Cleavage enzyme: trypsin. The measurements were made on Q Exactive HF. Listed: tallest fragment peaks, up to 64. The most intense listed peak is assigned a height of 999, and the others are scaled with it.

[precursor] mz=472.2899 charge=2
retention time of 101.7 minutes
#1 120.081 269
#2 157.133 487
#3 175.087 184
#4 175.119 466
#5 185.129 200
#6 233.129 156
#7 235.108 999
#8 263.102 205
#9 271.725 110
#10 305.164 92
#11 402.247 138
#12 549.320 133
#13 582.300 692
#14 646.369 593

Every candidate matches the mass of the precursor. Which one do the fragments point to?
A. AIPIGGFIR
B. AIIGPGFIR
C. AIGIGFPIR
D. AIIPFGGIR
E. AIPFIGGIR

Choice D (AIIPFGGIR).

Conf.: 99%
Annotation: imm. F = 120.081, a(2) = 157.133, y(1) = 175.119, b(2) = 185.129, y(4) = 402.247, y(5) = 549.320, y(6) = 646.369